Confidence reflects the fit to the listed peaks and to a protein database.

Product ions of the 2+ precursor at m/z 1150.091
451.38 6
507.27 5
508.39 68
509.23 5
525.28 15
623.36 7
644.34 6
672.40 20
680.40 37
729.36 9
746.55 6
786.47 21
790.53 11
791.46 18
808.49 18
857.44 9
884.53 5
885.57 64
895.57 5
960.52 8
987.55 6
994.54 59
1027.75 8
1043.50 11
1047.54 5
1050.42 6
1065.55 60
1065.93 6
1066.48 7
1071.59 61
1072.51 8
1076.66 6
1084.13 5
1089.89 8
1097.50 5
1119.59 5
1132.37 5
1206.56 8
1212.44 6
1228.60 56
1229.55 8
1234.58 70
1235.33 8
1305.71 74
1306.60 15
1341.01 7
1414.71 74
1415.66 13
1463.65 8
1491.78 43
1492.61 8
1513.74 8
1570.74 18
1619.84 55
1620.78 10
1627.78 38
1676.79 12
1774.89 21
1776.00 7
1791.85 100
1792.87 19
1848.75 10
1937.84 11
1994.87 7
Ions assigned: y1 +K(+304.21) at 451.38, y2 +G at 508.39, y3 +D at 623.36, y4 +G at 680.40, y5 +Q at 808.49, y6 +W at 994.54, y7 +A at 1065.55, y8 +Y at 1228.60, y9 +W at 1414.71, y10 +V at 1513.74, y11 +G at 1570.74, y12 +G at 1627.78, y13 +F at 1774.89, y14 +Y at 1937.84, b2 +(+304.21)-GY at 525.28, b3 +F at 672.40, b4 +G at 729.36, b5 +G at 786.47, b6 +V at 885.57, b7 +W at 1071.59, b8 +Y at 1234.58, b9 +A at 1305.71, b10 +W at 1491.78, b11 +Q at 1619.84, b12 +G at 1676.79, b13 +D at 1791.85, b14 +G at 1848.75, y5-H2O at 790.53, y5-NH3 at 791.46, y7-H2O at 1047.54, y14-H2O(2+) at 960.52, b2-H2O at 507.27, a3 at 644.34, a6 at 857.44, a7 at 1043.50, a8 at 1206.56, y2 isotope at 509.23, b7 isotope at 1072.51, y8 isotope at 1229.55, b9 isotope at 1306.60, y9 isotope at 1415.66, b10 isotope at 1492.61, b11 isotope at 1620.78, y13 isotope at 1776.00, b13 isotope at 1792.87
Suggested sequence: (+304.21)-GYFGGVWYAWQGDGK(+304.21)
Chance of being right: 99%
Mods: a TMTpro tag on the N-terminus and a TMTpro tag on K15
Monoisotopic mass: 2298.1719 Da
Explained intensity: 91%
Measured neutral mass: 2298.167 Da
Order not fixed by the main ion series: none

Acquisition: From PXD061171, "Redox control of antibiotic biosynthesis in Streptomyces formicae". Source organism: Streptomyces formicae. Conditions of this sample: material: whole-cell biomass; medium: SFM agar; time: 5 days growth. Protein cleavage by trypsin. For these measurements the instrument was Orbitrap Eclipse and fragmentation was done by CID. Expect fragment mass errors of up to 0.5 m/z.